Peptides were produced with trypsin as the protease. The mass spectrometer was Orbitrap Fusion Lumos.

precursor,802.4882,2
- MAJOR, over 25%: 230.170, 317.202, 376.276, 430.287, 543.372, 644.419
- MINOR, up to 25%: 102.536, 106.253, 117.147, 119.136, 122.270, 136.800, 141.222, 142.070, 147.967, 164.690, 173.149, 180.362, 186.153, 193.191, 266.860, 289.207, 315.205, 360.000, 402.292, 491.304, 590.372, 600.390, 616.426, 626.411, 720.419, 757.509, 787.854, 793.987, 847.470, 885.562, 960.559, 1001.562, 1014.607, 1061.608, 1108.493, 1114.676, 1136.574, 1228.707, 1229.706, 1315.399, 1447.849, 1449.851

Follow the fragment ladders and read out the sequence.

From precursor m/z 802.4882 and charge 2+, the neutral mass comes to 1602.962 Da.

The y-ion series, read from the C-terminus, with a start of 19.018 (water plus a proton):
y1 376.276: +357.258 = K(+229.16)
y2 491.304: +115.028 = D
y3 590.372: +99.068 = V
y5 847.470: +257.098 = possibly A + W, or E + Q
y6 960.559: +113.089 = L/I
y7 1061.608: +101.049 = T
Subtracting the last y ion from MH+: 542.36 = unidentified residues

Series: b; read from: N-terminus; start: a proton (1.007):
b1 317.202: +316.195 = S with the terminal +229.16
b2 430.287: +113.085 = L/I
b3 543.372: +113.085 = L/I
b4 644.419: +101.047 = T
b5 757.509: +113.090 = L/I
b6 885.562: +128.053 = Q
b7 1014.607: +129.045 = E
b9 1228.707: +214.100 = possibly D + V
What is left from the last b ion to MH+ less water: 357.25 = K(+229.16)

The peptide assignment is [TMT6plex]-SLLTIQEVDK[TMT6plex], for which the calculated mass is 1602.960 Da. The ladders do not distinguish L from I.

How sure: firm, 99%
Peak identities: 376.276 (y1); 491.304 (y2); 590.372 (y3); 847.470 (y5); 960.559 (y6); 1061.608 (y7); 317.202 (b1); 430.287 (b2); 543.372 (b3); 644.419 (b4); 757.509 (b5); 885.562 (b6); 1014.607 (b7); 1228.707 (b9); 626.411 (b4-18); 289.207 (a1); 402.292 (a2); 616.426 (a4); 230.170 (cleaved tag)